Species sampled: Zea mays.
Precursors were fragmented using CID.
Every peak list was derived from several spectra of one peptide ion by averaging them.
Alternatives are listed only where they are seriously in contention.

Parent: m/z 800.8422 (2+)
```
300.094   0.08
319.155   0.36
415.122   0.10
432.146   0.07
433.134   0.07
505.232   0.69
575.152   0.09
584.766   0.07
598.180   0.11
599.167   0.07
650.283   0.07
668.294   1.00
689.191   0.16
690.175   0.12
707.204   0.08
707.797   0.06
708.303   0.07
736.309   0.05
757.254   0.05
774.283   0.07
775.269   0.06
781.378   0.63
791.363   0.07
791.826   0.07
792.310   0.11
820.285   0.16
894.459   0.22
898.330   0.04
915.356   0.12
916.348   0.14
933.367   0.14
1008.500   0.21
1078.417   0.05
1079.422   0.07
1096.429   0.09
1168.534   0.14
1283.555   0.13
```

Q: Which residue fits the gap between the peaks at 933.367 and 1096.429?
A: With a residue mass of 163.063, tyrosine (Y) matches the gap of 163.062.

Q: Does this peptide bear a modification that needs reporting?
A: Yep: carbamidomethylation on C5 and deamidation on N11.

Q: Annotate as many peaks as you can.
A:
m/z 319.155: y3 +N[Deamidated]GK
m/z 505.232: y4 +W
m/z 668.294: y5 +Y
m/z 781.378: y6 +L
m/z 894.459: y7 +L
m/z 1008.500: y8 +N
m/z 1168.534: y9 +C[Carbamidomethyl]
m/z 584.766: y9^2
m/z 1283.555: y10 +D
m/z 707.797: y11^2 +M
m/z 736.309: y12^2 +G
m/z 433.134: b4
m/z 707.204: b6 +C[Carbamidomethyl]N
m/z 820.285: b7 +L
m/z 933.367: b8 +L
m/z 1096.429: b9 +Y
m/z 300.094: b3-H2O
m/z 415.122: b4-H2O
m/z 575.152: b5-H2O
m/z 689.191: b6-H2O
m/z 690.175: b6-NH3
m/z 915.356: b8-H2O
m/z 916.348: b8-NH3
m/z 1078.417: b9-H2O
m/z 791.826: p-H2O^2
m/z 792.310: p-NH3^2
m/z 708.303: y11^2 13C
m/z 1079.422: b9-H2O 13C

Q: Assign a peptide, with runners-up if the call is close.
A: EGMDC[Carbamidomethyl]NLLYWN[Deamidated]GK
Match probability: 0.99

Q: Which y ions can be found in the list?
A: y3, y4, y5, y6, y7, y8, y9, y10, y11 and y12.

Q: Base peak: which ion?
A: The m/z 668.294 peak is y5, meaning the last 5 residues (YWNGK), charge 1+.

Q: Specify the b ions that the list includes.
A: b4, b6, b7, b8 and b9.

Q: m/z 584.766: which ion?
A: The peak at m/z 584.766 is assigned to y9^2, which represents the last 9 residues (CNLLYWNGK), charge 2+.